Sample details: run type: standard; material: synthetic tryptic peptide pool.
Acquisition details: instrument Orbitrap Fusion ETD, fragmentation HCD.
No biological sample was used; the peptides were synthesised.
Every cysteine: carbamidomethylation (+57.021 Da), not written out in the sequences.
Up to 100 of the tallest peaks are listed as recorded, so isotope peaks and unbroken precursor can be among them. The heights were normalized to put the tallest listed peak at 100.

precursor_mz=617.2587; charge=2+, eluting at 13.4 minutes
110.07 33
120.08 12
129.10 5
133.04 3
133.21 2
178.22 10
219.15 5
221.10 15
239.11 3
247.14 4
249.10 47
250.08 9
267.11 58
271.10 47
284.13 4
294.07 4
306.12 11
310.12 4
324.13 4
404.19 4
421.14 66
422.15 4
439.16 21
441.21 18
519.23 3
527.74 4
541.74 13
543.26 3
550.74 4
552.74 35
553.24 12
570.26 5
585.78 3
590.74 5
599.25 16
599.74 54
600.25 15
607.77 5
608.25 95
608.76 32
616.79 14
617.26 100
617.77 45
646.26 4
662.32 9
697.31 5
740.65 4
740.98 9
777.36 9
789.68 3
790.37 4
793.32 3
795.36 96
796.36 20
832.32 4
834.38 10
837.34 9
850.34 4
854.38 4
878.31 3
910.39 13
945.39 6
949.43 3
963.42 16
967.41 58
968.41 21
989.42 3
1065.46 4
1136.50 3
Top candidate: EHGDPQEGLHD
Confidence: 99%
Modifications: none
Chemical formula: C50H72N16O21
Calculated monoisotopic mass: 1232.5058 Da
Explained intensity: 78%
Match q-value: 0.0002
Observed mass: 1232.503 Da
Peaks accounted for: 110.07 imm H; 239.11 a_2; 249.10 b_2-H2O; 267.11 b_2; 271.10 y_2; 306.12 b_3-H2O; 310.12 int HGD; 324.13 b_3; 421.14 b_4-H2O; 422.15 b_4-H2O iso1; 439.16 b_4; 441.21 y_4; 541.74 b_10-H2O^2; 550.74 b_10^2; 552.74 y_10^2; 553.24 y_10^2 iso1; 570.26 y_5; 608.25 precursor-H2O^2; 608.76 precursor-H2O^2 iso1; 617.26 precursor^2; 617.77 precursor^2 iso1; 646.26 b_6-H2O; 662.32 int PQEGLH; 777.36 y_7-H2O; 793.32 b_7; 795.36 y_7; 796.36 y_7 iso1; 832.32 b_8-H2O; 850.34 b_8; 910.39 y_8; 945.39 b_9-H2O; 963.42 b_9; 967.41 y_9; 968.41 y_9 iso1